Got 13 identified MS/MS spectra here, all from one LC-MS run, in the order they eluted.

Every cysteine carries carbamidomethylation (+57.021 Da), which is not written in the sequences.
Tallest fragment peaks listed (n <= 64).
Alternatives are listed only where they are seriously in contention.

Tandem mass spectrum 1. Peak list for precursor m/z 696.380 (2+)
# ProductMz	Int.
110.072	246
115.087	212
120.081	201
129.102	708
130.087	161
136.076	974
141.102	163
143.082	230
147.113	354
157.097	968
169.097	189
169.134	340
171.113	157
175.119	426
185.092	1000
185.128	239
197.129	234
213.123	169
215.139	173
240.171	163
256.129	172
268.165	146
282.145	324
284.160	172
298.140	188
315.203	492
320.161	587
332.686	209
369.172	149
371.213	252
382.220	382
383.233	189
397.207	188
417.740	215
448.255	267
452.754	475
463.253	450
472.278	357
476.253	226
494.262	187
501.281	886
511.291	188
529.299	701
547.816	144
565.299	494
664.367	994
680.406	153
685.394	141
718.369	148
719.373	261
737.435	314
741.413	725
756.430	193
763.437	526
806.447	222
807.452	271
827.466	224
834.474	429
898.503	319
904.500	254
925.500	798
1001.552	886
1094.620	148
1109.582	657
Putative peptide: EPAPVAAAAAAPVEK
Posterior probability: 90%
PTMs: none; Elemental formula: C62H102N16O20; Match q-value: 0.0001; Precursor neutral mass: 1390.745 Da
Annotated peaks: y1 at 147.11 | y4 at 472.28 | y7 at 685.39 | y8 at 756.43 | y9 at 827.47 | y10 at 898.50 | y12 at 1094.62 | y12²⁺ at 547.82 | b3 at 298.14 | b5 at 494.26 | b6 at 565.30 | y1-H2O at 129.10 | y1-NH3 at 130.09 | b5-H2O at 476.25

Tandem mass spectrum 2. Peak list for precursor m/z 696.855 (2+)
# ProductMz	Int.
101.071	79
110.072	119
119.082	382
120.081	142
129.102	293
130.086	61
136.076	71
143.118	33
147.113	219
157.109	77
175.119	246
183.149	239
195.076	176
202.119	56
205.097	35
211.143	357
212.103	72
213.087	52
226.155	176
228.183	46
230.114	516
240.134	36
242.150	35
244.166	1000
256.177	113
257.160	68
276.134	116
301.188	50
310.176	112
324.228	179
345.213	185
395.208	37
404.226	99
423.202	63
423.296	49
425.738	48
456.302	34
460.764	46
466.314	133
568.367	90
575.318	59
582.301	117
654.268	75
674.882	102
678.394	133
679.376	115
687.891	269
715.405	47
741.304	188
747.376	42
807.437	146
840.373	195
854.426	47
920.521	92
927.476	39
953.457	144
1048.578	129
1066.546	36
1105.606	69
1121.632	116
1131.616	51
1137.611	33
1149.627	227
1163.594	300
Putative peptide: TQPLIVSGGDDYK
Posterior probability: 99%
PTMs: none; Elemental formula: C61H97N15O22; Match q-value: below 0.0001; Precursor neutral mass: 1391.695 Da
Annotated peaks: y1 at 147.11 | y2 at 310.18 | y6 at 654.27 | y7 at 741.30 | y8 at 840.37 | y9 at 953.46 | y10 at 1066.55 | y11 at 1163.59 | y11²⁺ at 582.30 | b2 at 230.11 | y1-H2O at 129.10 | y1-NH3 at 130.09 | b2-H2O at 212.10 | b2-NH3 at 213.09 | a2 at 202.12 | PLI internal at 324.23 | PLIV internal at 423.30 | immonium Q at 101.07 | immonium Y at 136.08
Probably mixed in: RVPLPDELQTPK/2 at m/z 696.90, with y2 at 244.17 | b2 at 256.18 | y3 at 345.21 | b4 at 466.31 | b6 at 678.39 | b7 at 807.44 | b8 at 920.52 | y8 at 927.48 | b9 at 1048.58 | y10 at 1137.61 | b10 at 1149.63

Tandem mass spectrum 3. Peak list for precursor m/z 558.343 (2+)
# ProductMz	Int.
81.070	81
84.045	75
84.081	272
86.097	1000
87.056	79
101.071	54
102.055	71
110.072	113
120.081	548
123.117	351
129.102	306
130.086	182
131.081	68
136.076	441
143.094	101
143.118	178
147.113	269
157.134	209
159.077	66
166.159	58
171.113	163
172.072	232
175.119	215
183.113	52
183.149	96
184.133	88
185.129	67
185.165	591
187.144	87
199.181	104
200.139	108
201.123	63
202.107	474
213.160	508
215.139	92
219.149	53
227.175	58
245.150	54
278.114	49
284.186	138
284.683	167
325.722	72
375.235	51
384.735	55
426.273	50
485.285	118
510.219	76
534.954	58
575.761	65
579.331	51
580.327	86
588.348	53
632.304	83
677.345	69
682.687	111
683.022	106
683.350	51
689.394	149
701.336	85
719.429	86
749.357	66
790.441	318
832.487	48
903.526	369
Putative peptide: VLLTTNVLSR
Posterior probability: 99%
PTMs: none; Elemental formula: C49H90N14O15; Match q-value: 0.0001; Precursor neutral mass: 1114.671 Da
Annotated peaks: y1 at 175.12 | y3 at 375.24 | y5 at 588.35 | y6 at 689.39 | y7 at 790.44 | y8 at 903.53 | b2 at 213.16 | a2 at 185.17 | immonium L/I at 86.10 | immonium N at 87.06

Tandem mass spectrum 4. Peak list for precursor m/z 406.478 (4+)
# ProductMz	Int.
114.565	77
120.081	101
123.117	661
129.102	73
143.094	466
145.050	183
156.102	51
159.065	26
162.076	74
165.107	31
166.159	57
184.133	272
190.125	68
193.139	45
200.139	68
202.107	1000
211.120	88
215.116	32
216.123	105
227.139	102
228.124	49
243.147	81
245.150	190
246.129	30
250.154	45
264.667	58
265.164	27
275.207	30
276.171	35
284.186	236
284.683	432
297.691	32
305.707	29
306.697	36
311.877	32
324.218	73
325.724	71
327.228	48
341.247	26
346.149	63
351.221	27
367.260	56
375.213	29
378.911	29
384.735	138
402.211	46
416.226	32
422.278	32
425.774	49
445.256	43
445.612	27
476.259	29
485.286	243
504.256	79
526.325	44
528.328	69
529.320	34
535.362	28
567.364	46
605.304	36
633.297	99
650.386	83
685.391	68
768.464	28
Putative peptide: ARFEELNIDLFKK
Posterior probability: 90%
PTMs: none; Elemental formula: C75H119N19O21; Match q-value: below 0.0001; Precursor neutral mass: 1621.883 Da
Annotated peaks: y2 at 275.21 | y3 at 422.28 | y4 at 535.36 | y5 at 650.39 | b3 at 375.21 | b4 at 504.26 | b5 at 633.30 | y1-H2O at 129.10 | b2-NH3 at 211.12 | a4 at 476.26 | a5 at 605.30 | immonium F at 120.08

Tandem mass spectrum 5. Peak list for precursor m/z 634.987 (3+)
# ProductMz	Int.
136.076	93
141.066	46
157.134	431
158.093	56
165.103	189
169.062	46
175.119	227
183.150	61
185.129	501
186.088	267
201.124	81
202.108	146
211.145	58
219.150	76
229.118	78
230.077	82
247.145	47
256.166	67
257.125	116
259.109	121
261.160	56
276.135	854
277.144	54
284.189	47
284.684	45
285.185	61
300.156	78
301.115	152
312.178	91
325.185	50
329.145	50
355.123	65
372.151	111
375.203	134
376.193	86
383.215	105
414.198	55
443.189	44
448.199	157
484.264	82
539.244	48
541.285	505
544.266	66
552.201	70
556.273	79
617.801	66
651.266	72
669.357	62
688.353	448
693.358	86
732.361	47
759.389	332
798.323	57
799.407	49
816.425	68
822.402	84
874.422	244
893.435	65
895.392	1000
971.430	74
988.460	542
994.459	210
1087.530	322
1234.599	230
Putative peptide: LAANADLFVNDAFGTAHR
Posterior probability: 99%
PTMs: none; Elemental formula: C84H127N25O26; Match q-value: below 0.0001; Precursor neutral mass: 1901.939 Da
Annotated peaks: y1 at 175.12 | y2 at 312.18 | y3 at 383.22 | y4 at 484.26 | y5 at 541.29 | y6 at 688.35 | y7 at 759.39 | y8 at 874.42 | y9 at 988.46 | y10 at 1087.53 | y10²⁺ at 544.27 | y11 at 1234.60 | y11²⁺ at 617.80 | b2 at 185.13 | b3 at 256.17 | b6 at 556.27 | b7 at 669.36 | b8 at 816.43 | y1-NH3 at 158.09 | y9-NH3 at 971.43 | b6-NH3 at 539.24 | a2 at 157.13 | AN internal at 186.09 | DL-CO internal at 201.12 | FV-CO internal at 219.15 | DL internal at 229.12 | ND internal at 230.08 | FV internal at 247.15 | AAN internal at 257.13 | LF internal at 261.16 | ADL internal at 300.16 | NAD internal at 301.12 | VND internal at 329.15 | ANAD internal at 372.15 | NADL internal at 414.20
Probably mixed in: FQVPFVCGCR/2 at m/z 635.30, with b2 at 276.14 | b3 at 375.20 | y4 at 552.20 | y5 at 651.27 | y7 at 895.39 | y8 at 994.46

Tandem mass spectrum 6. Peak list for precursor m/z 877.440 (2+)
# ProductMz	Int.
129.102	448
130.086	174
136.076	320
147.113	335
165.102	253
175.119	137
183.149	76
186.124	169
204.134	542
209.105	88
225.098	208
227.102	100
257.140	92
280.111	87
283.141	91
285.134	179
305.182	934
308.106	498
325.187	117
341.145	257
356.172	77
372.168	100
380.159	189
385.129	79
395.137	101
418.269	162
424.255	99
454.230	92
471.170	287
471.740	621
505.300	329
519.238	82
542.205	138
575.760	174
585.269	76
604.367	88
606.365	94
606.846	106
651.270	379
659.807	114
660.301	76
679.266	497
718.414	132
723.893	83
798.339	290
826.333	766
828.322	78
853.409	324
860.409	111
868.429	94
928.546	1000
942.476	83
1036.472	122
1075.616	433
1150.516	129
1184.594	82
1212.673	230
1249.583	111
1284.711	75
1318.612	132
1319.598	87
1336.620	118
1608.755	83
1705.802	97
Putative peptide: FCYAHFPINVSITGK
Posterior probability: 99%
PTMs: only the fixed ones; Elemental formula: C82H120N20O21S; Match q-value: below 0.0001; Precursor neutral mass: 1752.865 Da
Annotated peaks: y1 at 147.11 | y2 at 204.13 | y3 at 305.18 | y4 at 418.27 | y5 at 505.30 | y6 at 604.37 | y7 at 718.41 | y9 at 928.55 | y10 at 1075.62 | y11 at 1212.67 | y11²⁺ at 606.85 | y13²⁺ at 723.89 | b2 at 308.11 | b3 at 471.17 | b4 at 542.21 | b5 at 679.27 | b6 at 826.33 | b8 at 1036.47 | b9 at 1150.52 | b9²⁺ at 575.76 | b10 at 1249.58 | b11 at 1336.62 | y1-H2O at 129.10 | y1-NH3 at 130.09 | y2-H2O at 186.12 | b11-H2O at 1318.61 | b11-NH3 at 1319.60 | b11-H2O²⁺ at 659.81 | b11-NH3²⁺ at 660.30 | a2 at 280.11 | a5 at 651.27 | a6 at 798.34 | parent-H2O²⁺ at 868.43 | AH internal at 209.11 | HF-CO internal at 257.14 | HF internal at 285.13 | PIN internal at 325.19 | AHF internal at 356.17 | YAH internal at 372.17 | CYA internal at 395.14 | PINV internal at 424.26 | YAHF internal at 519.24 | immonium Y at 136.08

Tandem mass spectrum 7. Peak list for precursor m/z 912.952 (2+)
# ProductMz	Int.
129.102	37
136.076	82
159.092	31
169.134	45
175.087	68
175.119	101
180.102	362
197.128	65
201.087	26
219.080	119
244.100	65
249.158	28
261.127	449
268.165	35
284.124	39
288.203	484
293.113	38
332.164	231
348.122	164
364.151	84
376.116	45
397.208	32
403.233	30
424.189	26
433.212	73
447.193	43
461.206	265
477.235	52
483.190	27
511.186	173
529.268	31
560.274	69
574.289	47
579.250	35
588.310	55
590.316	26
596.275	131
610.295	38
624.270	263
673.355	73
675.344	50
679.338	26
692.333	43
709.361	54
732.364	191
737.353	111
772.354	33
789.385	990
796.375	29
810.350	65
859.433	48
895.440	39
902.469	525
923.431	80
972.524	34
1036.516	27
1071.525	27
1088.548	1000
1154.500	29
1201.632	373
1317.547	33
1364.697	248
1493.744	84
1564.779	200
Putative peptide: IM[Oxidation]AEYIWIGGSGQDLR
Posterior probability: 99%
PTMs: oxidation on M2; Elemental formula: C81H125N21O25S; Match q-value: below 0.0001; Precursor neutral mass: 1823.889 Da
Annotated peaks: y1 at 175.12 | y2 at 288.20 | y3 at 403.23 | y5 at 588.31 | y6 at 675.34 | y7 at 732.36 | y8 at 789.39 | y9 at 902.47 | y10 at 1088.55 | y11 at 1201.63 | y12 at 1364.70 | y13 at 1493.74 | y14 at 1564.78 | b2 at 261.13 | b3 at 332.16 | b4 at 461.21 | b5 at 624.27 | b6 at 737.35 | b7 at 923.43 | b8 at 1036.52 | y8-NH3 at 772.35 | y10-NH3 at 1071.53 | b2-CH4SO at 197.13 | b3-CH4SO at 268.17 | b4-CH4SO at 397.21 | b5-CH4SO at 560.27 | b6-CH4SO at 673.36 | b7-CH4SO at 859.43 | b8-CH4SO at 972.52 | a4 at 433.21 | a5 at 596.28 | a6 at 709.36 | a7 at 895.44 | AE internal at 201.09 | M[Oxidation]A internal at 219.08 | EY internal at 293.11 | M[Oxidation]AE internal at 348.12 | AEY internal at 364.15 | AEYI internal at 477.24 | M[Oxidation]AEY internal at 511.19 | immonium Y at 136.08 | immonium W at 159.09

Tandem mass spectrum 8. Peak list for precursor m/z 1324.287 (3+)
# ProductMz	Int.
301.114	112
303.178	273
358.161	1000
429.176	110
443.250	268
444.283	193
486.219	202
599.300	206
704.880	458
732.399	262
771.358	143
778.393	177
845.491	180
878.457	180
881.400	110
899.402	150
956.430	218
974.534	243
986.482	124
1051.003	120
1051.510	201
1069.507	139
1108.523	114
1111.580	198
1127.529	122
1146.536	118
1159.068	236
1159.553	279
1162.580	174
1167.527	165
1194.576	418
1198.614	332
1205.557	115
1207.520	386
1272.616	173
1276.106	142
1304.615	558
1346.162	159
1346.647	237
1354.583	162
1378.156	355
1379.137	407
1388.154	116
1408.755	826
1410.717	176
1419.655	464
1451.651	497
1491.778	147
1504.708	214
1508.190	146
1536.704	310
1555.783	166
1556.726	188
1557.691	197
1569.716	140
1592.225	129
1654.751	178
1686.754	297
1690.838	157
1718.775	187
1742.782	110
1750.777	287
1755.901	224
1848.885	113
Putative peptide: IEDIGAGDQGIM[Oxidation]FGYATDETDSLM[Oxidation]PLSHELSTQIGAR
Posterior probability: 99%
PTMs: oxidation on M12 and oxidation on M24; Elemental formula: C168H264N44O63S2; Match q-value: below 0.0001; Precursor neutral mass: 3969.839 Da
Annotated peaks: y3 at 303.18 | y7 at 732.40 | y8 at 845.49 | y9 at 974.53 | y10 at 1111.58 | y11 at 1198.61 | y13 at 1408.76 | y13²⁺ at 704.88 | y14 at 1555.78 | y14²⁺ at 778.39 | y16 at 1755.90 | y16²⁺ at 878.46 | y18²⁺ at 986.48 | y19²⁺ at 1051.00 | y20²⁺ at 1108.52 | y21²⁺ at 1159.07 | y22²⁺ at 1194.58 | y23²⁺ at 1276.11 | y24²⁺ at 1304.62 | y25²⁺ at 1378.16 | y26²⁺ at 1451.65 | y27²⁺ at 1508.19 | y28²⁺ at 1536.70 | y31²⁺ at 1686.75 | y33²⁺ at 1750.78 | b3 at 358.16 | b6 at 599.30 | b8 at 771.36 | b9 at 899.40 | b10 at 956.43 | b11 at 1069.51 | b16 at 1654.75 | y14-CH4SO at 1491.78 | y24-CH4SO²⁺ at 1272.62 | y26-CH4SO²⁺ at 1419.66 | y28-CH4SO²⁺ at 1504.71 | y29-NH3²⁺ at 1592.23 | b9-H2O at 881.40 | b11-H2O at 1051.51 | GDQ internal at 301.11

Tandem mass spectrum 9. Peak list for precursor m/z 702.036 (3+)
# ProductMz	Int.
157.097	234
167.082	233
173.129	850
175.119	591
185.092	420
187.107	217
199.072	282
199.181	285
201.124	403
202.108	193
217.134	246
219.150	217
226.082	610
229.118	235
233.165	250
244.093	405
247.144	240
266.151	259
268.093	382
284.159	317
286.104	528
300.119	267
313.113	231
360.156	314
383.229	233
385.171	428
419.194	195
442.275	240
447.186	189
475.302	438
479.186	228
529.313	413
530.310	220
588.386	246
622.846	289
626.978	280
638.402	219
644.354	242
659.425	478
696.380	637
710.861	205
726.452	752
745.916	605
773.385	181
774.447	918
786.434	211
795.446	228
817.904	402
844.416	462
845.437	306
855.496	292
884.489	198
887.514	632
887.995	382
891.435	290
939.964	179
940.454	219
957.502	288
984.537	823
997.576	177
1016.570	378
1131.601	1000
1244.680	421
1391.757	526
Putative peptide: ENSPSVVFIDEIDAIATKR
Posterior probability: 99%
PTMs: none; Elemental formula: C92H150N24O32; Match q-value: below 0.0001; Precursor neutral mass: 2103.086 Da
Annotated peaks: y1 at 175.12 | y4 at 475.30 | y5 at 588.39 | y6 at 659.43 | y7 at 774.45 | y9 at 1016.57 | y10 at 1131.60 | y11 at 1244.68 | y11²⁺ at 622.85 | y12 at 1391.76 | y12²⁺ at 696.38 | y13²⁺ at 745.92 | y14²⁺ at 795.45 | b2 at 244.09 | y14-H2O²⁺ at 786.43 | b2-H2O at 226.08 | b3-H2O at 313.11 | PSV-H2O internal at 266.15 | PSV internal at 284.16 | PSVV internal at 383.23

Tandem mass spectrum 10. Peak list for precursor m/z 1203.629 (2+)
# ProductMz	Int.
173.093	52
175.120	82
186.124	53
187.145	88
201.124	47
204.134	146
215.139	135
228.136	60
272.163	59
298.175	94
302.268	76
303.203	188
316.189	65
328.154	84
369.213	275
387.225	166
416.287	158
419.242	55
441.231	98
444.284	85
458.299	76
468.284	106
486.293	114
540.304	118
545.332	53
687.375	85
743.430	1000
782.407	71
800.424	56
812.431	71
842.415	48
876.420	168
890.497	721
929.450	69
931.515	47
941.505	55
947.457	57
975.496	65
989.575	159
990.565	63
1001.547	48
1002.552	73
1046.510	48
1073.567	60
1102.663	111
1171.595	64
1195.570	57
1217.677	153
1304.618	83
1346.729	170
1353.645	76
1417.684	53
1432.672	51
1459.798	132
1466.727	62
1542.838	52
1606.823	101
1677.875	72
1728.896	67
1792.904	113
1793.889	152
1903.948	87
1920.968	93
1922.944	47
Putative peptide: TLTAVQDAM[Oxidation]LEDLVFPTEIVGK
Posterior probability: 99%
PTMs: oxidation on M9; Elemental formula: C107H176N24O36S; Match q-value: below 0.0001; Precursor neutral mass: 2405.243 Da
Annotated peaks: y2 at 204.13 | y3 at 303.20 | y4 at 416.29 | y5 at 545.33 | y7 at 743.43 | y8 at 890.50 | y9 at 989.58 | y10 at 1102.66 | y11 at 1217.68 | y12 at 1346.73 | y13 at 1459.80 | y14 at 1606.82 | y15 at 1677.88 | y16 at 1792.90 | y17 at 1920.97 | b2 at 215.14 | b3 at 316.19 | b4 at 387.23 | b5 at 486.29 | b8 at 800.42 | b9 at 947.46 | b12 at 1304.62 | b13 at 1417.68 | y2-H2O at 186.12 | y14-CH4SO at 1542.84 | y16-CH4SO at 1728.90 | y17-NH3 at 1903.95 | b3-H2O at 298.18 | b4-H2O at 369.21 | b5-H2O at 468.28 | b8-H2O at 782.41 | b9-H2O at 929.45 | a2 at 187.15 | a5 at 458.30 | TA internal at 173.09 | VQ internal at 228.14 | TAV internal at 272.16 | PTEI internal at 441.23 | PTEIV internal at 540.30

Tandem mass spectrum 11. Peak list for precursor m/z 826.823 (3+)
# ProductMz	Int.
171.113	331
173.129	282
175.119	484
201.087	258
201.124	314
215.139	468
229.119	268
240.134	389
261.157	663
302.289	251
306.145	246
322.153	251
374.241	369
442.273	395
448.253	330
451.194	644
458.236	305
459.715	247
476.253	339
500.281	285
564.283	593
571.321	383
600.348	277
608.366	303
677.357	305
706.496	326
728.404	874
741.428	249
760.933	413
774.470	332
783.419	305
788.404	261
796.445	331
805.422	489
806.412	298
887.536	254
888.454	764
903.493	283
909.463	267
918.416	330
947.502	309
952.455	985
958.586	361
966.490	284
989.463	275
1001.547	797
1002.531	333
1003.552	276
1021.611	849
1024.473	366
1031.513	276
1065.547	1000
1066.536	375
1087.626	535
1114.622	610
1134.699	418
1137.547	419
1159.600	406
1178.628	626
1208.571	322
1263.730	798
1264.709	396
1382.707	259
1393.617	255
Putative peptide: RPLLIIAEDIEKEALSTLVLNK
Posterior probability: 90%
PTMs: none; Elemental formula: C112H196N28O34; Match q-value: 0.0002; Precursor neutral mass: 2477.447 Da
Annotated peaks: y2 at 261.16 | y3 at 374.24 | y7 at 774.47 | y9 at 958.59 | y10 at 1087.63 | y11²⁺ at 608.37 | b6 at 706.50 | b9 at 1021.61 | b10 at 1134.70 | b11 at 1263.73 | b13²⁺ at 760.93 | b14²⁺ at 796.45 | b3-H2O²⁺ at 175.12
Probably mixed in: GLTGFLLM[Oxidation]QLLEM[Oxidation]R/2 at m/z 827.44, with b2 at 171.11 | y2 at 322.15 | y3 at 451.19 | b5 at 476.25 | y4 at 564.28 | y6 at 805.42 | y7 at 952.46 | y8 at 1065.55 | y9 at 1178.63 | y11 at 1382.71

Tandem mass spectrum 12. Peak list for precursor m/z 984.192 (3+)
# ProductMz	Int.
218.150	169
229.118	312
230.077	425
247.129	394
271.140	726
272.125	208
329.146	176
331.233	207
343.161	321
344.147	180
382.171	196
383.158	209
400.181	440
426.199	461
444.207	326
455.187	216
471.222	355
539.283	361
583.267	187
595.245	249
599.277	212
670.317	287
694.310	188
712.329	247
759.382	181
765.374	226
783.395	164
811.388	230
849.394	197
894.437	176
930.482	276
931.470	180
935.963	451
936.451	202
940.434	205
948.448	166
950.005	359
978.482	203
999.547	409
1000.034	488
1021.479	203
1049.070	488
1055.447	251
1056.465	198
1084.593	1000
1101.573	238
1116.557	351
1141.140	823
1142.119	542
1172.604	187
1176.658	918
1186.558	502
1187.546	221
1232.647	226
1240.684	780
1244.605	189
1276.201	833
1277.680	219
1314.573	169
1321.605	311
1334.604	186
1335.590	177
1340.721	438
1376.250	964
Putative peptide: AQAEAQALAVVAEALRDAAGSDAAQLQIAK
Posterior probability: 90%
PTMs: none; Elemental formula: C125H212N38O44; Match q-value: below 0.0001; Precursor neutral mass: 2949.554 Da
Annotated peaks: y2 at 218.15 | y3 at 331.23 | y11 at 1101.57 | y12 at 1172.60 | y19²⁺ at 950.01 | y20²⁺ at 999.55 | y21²⁺ at 1049.07 | y22²⁺ at 1084.59 | y23²⁺ at 1141.14 | y24²⁺ at 1176.66 | y25²⁺ at 1240.68 | y26²⁺ at 1276.20 | y27²⁺ at 1340.72 | y28²⁺ at 1376.25 | b3 at 271.14 | b4 at 400.18 | b5 at 471.22 | b6 at 599.28 | b7 at 670.32 | b8 at 783.40 | b4-H2O at 382.17 | b4-NH3 at 383.16 | b8-H2O at 765.37 | AEA internal at 272.13 | QAE internal at 329.15

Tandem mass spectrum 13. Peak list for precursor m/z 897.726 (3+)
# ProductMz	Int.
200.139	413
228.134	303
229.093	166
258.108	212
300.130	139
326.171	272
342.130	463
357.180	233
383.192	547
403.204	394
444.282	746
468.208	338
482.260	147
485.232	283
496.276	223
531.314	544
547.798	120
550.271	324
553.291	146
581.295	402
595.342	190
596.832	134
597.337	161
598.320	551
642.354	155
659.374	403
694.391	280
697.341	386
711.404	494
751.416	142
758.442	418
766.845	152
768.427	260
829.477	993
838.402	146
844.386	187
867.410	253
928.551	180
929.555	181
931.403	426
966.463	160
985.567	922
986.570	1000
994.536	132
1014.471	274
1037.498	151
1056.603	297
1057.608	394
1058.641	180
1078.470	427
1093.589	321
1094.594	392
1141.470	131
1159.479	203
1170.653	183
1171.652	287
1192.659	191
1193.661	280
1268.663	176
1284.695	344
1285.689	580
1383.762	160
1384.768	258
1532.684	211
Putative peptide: EGVESEGGAGGQTPEDIFSM[Oxidation]FFGGGGR
Posterior probability: 90%
PTMs: oxidation on M20; Elemental formula: C114H167N31O43S; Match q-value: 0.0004; Precursor neutral mass: 2690.156 Da
Annotated peaks: y5 at 403.20 | y6 at 550.27 | y7 at 697.34 | y8 at 844.39 | y9 at 931.40 | y10 at 1078.47 | y14 at 1532.68 | y14²⁺ at 766.85 | b13 at 1159.48 | y9-CH4SO at 867.41 | y10-CH4SO at 1014.47 | b13-H2O at 1141.47
Probably mixed in: QVEQILGPIDVLVNNAGVAVQSPSLK/3 at m/z 896.84, with b2 at 228.13 | y4 at 444.28 | b4 at 485.23 | y5 at 531.31 | b5 at 598.32 | y6 at 659.37 | b6 at 711.40 | y7 at 758.44 | b7 at 768.43 | y8 at 829.48 | y9 at 928.55 | y10 at 985.57 | y11 at 1056.60 | b10 at 1093.59 | y12 at 1170.65 | b11 at 1192.66 | y13 at 1284.70 | y14 at 1383.76

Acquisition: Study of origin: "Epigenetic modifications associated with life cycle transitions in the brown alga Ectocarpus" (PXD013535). Biological source: Ectocarpus siliculosus. The proteins were cleaved with trypsin. The instrument in this experiment was Q Exactive HF-X; ions were fragmented by HCD.